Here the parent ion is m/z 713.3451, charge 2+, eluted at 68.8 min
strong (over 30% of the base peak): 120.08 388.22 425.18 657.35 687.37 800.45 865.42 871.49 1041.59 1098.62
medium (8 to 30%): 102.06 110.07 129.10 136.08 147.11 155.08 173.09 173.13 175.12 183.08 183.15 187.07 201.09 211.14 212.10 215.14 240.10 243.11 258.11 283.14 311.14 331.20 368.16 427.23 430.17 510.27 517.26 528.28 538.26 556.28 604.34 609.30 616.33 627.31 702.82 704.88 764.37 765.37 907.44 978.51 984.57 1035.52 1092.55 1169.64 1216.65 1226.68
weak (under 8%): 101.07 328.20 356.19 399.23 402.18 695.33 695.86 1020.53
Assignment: EGFGGLTC(+57.02)SSAAIR - near certain
PTMs: carbamidomethylation on C8
Calculated mass: 1424.6718 Da
Precursor mass error: +2.7 ppm
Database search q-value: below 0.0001
Order taken from the database: E1-G2, S9-I13
Peak identities: 102.06: a1+, 120.08: Imm-F, 175.12: y1+, 187.07: b2+, 430.17: b5-H2O+, 538.26: y11-NH3++, 604.34: y6+, 764.37: y7+, 865.42: y8+, 978.51: y9+, 1035.52: y10+, 1092.55: y11+
Probably mixed in: EAGAGGLAIAVEGPSK, charge 2, m/z 713.88; its peaks: 147.11: y1+, 201.09: b2+, 258.11: b3+, 331.20: y3+, 388.22: y4+, 556.28: b7+, 616.33: y6+, 627.31: b8+, 687.37: y7+, 800.45: y8+, 871.49: y9+, 984.57: y10+, 1041.59: y11+, 1098.62: y12+, 1226.68: y14+

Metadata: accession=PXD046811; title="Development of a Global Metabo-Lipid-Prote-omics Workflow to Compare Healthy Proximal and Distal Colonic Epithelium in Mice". Species sampled: Mus musculus. Conditions of this sample: genotype: wild type; health: healthy. Digestion enzyme: trypsin. Recorded with HCD fragmentation (instrument: Q Exactive HF-X).